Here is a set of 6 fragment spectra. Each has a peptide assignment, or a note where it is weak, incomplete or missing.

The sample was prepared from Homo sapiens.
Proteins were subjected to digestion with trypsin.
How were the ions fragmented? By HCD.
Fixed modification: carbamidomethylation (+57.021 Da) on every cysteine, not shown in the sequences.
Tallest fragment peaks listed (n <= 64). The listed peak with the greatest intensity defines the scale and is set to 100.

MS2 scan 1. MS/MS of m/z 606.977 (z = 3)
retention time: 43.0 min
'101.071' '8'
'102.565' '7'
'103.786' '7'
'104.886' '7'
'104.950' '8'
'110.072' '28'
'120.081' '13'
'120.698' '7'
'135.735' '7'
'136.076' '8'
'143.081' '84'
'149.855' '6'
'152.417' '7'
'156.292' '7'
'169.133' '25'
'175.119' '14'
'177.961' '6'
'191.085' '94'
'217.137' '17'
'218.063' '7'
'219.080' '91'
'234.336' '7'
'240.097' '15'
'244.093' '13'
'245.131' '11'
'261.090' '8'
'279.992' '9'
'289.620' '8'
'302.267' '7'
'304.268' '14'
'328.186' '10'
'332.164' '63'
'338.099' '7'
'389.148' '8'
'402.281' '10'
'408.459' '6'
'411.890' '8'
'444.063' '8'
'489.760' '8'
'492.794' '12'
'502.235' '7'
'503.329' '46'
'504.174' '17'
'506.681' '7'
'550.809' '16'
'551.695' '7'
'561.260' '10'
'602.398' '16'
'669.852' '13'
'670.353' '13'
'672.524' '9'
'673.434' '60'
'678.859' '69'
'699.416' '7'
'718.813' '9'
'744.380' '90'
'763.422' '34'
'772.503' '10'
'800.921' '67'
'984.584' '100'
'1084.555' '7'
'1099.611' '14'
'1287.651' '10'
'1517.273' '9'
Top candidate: SMLMEQDPDVAVTVRK, probability 0.99
Modified residues: none
Calculated monoisotopic mass: 1817.9016 Da
Backbone bonds with an ion: 10 of 15
Source protein: Nucleolar complex protein 3 homolog (NOC3L, Q8WTT2)
Matched peaks: 984.584 y(9) | 191.085 a(2) | 219.080 b(2) | 744.380 y(13)^2+ | 678.859 y(12)^2+ | 800.921 y(14)^2+ | 332.164 b(3) | 673.434 y(6) | 503.329 y(4) | 217.137 internal-ML-28 | 504.174 internal-MEQD | 602.398 y(5) | 1099.611 y(10) | 670.353 y(12)-18^2+ iso1 | 669.852 y(12)-18^2+ | 244.093 internal-QD | 492.794 y(9)^2+ | 245.131 internal-ML | 402.281 y(3) | 772.503 y(7) | 101.071 immonium Q | 261.090 internal-ME | 389.148 internal-MEQ | 502.235 internal-LMEQ

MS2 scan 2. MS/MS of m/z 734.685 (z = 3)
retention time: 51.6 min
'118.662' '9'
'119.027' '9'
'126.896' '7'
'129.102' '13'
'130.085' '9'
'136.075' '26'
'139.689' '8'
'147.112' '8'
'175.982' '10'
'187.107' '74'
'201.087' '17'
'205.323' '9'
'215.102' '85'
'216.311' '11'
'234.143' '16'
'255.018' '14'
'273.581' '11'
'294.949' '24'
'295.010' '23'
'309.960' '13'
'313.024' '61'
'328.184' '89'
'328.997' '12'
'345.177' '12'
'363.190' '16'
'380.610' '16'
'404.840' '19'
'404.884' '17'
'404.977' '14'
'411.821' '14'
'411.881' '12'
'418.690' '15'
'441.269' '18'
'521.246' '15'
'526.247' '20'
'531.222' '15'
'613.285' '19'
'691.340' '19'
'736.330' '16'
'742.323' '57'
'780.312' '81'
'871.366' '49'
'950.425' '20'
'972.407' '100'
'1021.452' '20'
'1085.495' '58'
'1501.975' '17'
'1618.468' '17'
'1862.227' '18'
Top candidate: DVLIQQGYAELTEESYESK, probability 0.99
Modified residues: none
Calculated monoisotopic mass: 2201.0376 Da
Backbone bonds with an ion: 12 of 18
Source protein: ATP-dependent RNA helicase TDRD9 (TDRD9, Q8NDG6)
Matched peaks: 972.407 y(8) | 328.184 b(3) | 215.102 b(2) | 187.107 a(2) | 1085.495 y(9) | 742.323 y(6) | 871.366 y(7) | 136.075 immonium Y | 526.247 y(4) | 613.285 y(5) | 441.269 b(4) | 201.087 internal-AE | 234.143 y(2) | 363.190 y(3) | 129.102 y(1)-18 | 345.177 y(3)-18 | 130.085 y(1)-17 | 147.112 y(1)

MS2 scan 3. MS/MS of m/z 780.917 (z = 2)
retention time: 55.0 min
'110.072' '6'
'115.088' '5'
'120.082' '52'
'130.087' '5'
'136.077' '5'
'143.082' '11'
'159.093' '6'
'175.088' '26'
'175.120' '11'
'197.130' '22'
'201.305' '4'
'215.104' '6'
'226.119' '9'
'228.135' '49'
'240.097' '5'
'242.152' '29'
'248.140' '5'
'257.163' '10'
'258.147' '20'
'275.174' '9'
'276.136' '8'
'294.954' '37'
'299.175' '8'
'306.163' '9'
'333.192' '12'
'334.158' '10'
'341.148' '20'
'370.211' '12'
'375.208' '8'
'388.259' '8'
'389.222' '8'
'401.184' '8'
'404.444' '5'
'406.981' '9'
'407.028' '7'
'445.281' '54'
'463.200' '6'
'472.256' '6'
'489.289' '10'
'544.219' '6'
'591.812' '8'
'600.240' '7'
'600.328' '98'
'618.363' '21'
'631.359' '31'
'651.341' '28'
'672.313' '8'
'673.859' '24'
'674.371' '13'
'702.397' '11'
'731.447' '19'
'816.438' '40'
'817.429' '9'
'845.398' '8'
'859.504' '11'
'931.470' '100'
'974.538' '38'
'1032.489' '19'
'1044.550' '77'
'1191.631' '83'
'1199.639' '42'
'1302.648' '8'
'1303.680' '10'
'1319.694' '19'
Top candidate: AAVQFLN[Deamidated]NAWGIQK, probability 0.70; alternatively AAVQFLNN[Deamidated]AWGIQK, probability 0.25
Localization is not certain.
Source protein: U3 small nucleolar RNA-associated protein NOL7 (NOL7, Q9UMY1)
Matched peaks, assuming the first: 931.470 y(8) | 1191.631 y(10) | 1044.550 y(9) | 445.281 y(4) | 120.082 immonium F | 228.135 internal-VQ | 816.438 y(7) | 631.359 y(5) | 242.152 b(3) | 258.147 y(2)-17 | 1319.694 y(11) | 370.211 b(4) | 702.397 y(6) | 143.082 b(2) | 257.163 y(2)-18 | 275.174 y(2) | 299.175 internal-AVQ | 1302.648 y(11)-17 | 276.136 internal-QF | 389.222 internal-QFL | 388.259 y(3) | 375.208 internal-VQF | 159.093 immonium W | 115.088 a(2) | 130.087 y(1)-17 | 248.140 internal-QF-28

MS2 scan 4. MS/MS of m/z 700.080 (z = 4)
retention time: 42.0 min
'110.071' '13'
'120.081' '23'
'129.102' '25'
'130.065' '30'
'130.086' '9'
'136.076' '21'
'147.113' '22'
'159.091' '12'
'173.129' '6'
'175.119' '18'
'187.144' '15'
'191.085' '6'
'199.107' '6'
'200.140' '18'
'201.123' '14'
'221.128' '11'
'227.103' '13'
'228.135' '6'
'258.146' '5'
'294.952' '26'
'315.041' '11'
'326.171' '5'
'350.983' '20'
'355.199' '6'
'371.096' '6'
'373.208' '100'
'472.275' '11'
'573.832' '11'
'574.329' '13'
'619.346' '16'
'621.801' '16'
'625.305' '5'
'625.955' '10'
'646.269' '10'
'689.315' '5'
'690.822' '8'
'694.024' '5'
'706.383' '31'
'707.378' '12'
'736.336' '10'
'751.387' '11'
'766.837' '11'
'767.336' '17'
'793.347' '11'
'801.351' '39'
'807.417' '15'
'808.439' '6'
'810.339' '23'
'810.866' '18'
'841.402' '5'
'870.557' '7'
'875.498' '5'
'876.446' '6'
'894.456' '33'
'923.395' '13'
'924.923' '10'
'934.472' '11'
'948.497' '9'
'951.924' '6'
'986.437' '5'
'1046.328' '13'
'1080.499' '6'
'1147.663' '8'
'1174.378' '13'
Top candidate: MSSEMHSLHNHLQSPWSTSFVPEK isolated at M+1, probability 0.90
Modified residues: none
Calculated monoisotopic mass: 2795.2796 Da
Backbone bonds with an ion: 9 of 23
Source protein: ORC ubiquitin ligase 1 (OBI1, Q5W0B1)
Matched peaks: 373.208 y(3) | 801.351 b(14)-18^2+ | 894.456 y(8) | 706.383 y(6) | 129.102 y(1)-18 | 120.081 immonium F | 147.113 y(1) | 767.336 b(13)^2+ iso1 | 619.346 y(5) | 807.417 y(7) | 201.123 internal-SL | 227.103 internal-PE | 110.071 immonium H | 159.091 immonium W | 766.837 b(13)^2+ | 472.275 y(4) | 646.269 b(11)^2+ | 130.086 y(1)-17 | 173.129 internal-SL-28 | 191.085 a(2) | 951.924 b(16)^2+ | 355.199 y(3)-18 | 876.446 y(8)-18 | 199.107 internal-PE-28 | 326.171 internal-VPE | 986.437 b(17)-18^2+ | 258.146 y(2)-18

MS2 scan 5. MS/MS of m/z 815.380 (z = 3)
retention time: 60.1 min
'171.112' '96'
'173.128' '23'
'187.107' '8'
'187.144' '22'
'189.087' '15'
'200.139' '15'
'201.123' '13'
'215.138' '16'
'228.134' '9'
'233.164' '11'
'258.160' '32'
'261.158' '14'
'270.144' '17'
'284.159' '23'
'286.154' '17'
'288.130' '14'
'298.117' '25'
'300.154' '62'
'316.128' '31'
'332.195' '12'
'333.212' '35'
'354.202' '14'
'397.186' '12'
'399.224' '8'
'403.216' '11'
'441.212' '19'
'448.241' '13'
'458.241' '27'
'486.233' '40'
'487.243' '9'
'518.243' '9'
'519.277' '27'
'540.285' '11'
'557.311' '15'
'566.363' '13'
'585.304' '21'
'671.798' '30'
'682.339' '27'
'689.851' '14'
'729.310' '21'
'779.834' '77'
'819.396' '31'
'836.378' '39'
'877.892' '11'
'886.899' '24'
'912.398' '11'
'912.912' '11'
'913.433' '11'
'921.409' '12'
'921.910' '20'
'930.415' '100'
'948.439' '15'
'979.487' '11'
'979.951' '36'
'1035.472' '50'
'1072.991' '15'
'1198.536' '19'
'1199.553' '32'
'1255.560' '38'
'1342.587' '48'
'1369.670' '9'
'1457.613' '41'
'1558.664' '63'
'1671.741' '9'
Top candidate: GLEWVSYISSSSSYTN[Deamidated]YADSVK, probability 0.80; alternatively GLEWVSYISSSSSYTNYADSVK isolated at M+1, probability 0.10
Deamidation and a 13C precursor both add about 1 Da.
Source protein: Immunoglobulin heavy variable 3-11 (IGHV3-11, P01762)
Matched peaks, assuming the first: 930.415 y(17)^2+ | 171.112 b(2) | 300.154 b(3) | 486.233 b(4) | 979.951 y(18)^2+ | 333.212 y(3) | 519.277 y(5) | 458.241 a(4) | 682.339 y(6) | 886.899 y(16)^2+ | 585.304 b(5) | 921.910 y(17)-17^2+ | 1072.991 y(19)^2+ | 557.311 a(5) | 448.241 y(4) | 921.409 y(17)-18^2+ | 877.892 y(16)-18^2+

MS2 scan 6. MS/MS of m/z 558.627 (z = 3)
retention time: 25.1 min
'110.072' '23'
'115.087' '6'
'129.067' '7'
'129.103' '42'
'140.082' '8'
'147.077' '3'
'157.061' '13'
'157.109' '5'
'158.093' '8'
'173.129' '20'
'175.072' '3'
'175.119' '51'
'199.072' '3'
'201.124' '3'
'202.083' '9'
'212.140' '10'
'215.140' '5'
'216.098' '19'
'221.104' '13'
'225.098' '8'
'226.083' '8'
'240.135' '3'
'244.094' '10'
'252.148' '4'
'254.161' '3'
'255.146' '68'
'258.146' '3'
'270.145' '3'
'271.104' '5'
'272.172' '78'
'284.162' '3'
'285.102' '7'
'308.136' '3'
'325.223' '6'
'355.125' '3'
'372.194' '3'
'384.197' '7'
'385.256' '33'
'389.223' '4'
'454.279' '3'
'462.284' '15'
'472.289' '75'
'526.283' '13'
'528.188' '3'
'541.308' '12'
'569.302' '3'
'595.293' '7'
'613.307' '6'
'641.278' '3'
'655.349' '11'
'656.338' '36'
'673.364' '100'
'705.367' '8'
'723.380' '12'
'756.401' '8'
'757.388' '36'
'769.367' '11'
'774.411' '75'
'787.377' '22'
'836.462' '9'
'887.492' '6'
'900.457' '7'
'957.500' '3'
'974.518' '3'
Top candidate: KLM[Oxidation]HSSSLTNSSIPR, probability 0.99
Modified residues: oxidation on M3
Calculated monoisotopic mass: 1672.8567 Da
Backbone bonds with an ion: 9 of 14
Source protein: 3',5'-cyclic-AMP phosphodiesterase 4D (PDE4D, Q08499)
Matched peaks: 673.364 y(6) | 272.172 y(2) | 774.411 y(7) | 472.289 y(4) | 255.146 y(2)-17 | 175.119 y(1) | 656.338 y(6)-17 | 757.388 y(7)-17 | 385.256 y(3) | 110.072 immonium H | 787.377 b(7) | 173.129 internal-SL-28 | 216.098 internal-TN | 462.284 b(4)-64 | 157.061 internal-SS-18 | 526.283 b(4) | 541.308 y(5)-18 | 723.380 b(7)-64 | 769.367 b(7)-18 | 655.349 y(6)-18 | 202.083 internal-NS | 836.462 b(8)-64 | 225.098 internal-HS | 158.093 y(1)-17 | 756.401 y(7)-18 | 900.457 b(8) | 285.102 internal-M[Oxidation]H | 325.223 b(3)-64 | 887.492 y(8) | 157.109 y(1)-18 | 215.140 internal-LT | 389.223 b(3) | 201.124 internal-SL | 175.072 internal-SS | 957.500 y(9)-17 | 454.279 y(4)-18 | 372.194 b(3)-17 | 147.077 internal-SS-28 | 254.161 y(2)-18